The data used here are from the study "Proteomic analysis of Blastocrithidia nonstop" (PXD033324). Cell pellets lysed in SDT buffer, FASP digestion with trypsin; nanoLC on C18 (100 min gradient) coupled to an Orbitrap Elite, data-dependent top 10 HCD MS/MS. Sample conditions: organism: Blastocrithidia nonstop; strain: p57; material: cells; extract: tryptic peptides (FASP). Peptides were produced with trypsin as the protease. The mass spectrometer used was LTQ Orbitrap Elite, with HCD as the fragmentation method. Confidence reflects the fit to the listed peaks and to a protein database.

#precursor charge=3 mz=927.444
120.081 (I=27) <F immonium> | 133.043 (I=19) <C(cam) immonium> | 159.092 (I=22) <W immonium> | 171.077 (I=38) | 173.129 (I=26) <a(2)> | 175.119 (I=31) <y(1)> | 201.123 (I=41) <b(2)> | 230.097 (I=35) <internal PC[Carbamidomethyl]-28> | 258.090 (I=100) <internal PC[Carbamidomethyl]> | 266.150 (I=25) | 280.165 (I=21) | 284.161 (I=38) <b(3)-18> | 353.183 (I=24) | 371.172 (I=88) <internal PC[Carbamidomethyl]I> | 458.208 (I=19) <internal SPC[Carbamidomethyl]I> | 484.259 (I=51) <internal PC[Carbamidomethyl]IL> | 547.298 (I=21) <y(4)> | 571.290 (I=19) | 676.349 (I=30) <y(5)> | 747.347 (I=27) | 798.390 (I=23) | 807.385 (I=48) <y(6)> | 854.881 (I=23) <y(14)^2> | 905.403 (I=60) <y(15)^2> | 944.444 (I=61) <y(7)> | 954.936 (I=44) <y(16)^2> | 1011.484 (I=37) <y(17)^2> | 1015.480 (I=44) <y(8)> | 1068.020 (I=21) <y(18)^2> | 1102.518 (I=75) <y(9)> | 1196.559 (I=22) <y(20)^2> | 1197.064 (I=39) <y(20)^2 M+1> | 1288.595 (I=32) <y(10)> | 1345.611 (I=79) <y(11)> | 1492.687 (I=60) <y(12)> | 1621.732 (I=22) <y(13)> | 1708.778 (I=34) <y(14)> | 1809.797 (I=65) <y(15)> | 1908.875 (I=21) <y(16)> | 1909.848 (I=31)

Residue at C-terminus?
R = arginine.

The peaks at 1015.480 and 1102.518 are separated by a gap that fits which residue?
Here the gap is 87.038, a match for serine (S) with its residue mass of 87.032.

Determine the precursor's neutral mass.
2779.310 Da [(m/z − 1.00728) × 3].

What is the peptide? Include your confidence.
LSTSPC[Carbamidomethyl]ILVTSEFGWSAHMEQIMR (secure)

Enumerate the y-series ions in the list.
y1, y4, y5, y6, y7, y8, y9, y10, y11, y12, y13, y14, y15, y16, y17, y18 and y20.

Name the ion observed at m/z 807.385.
Ion: y(6). m/z: 807.385. Corresponds to the last 6 residues (MEQIMR), charge 1+.

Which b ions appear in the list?
b2.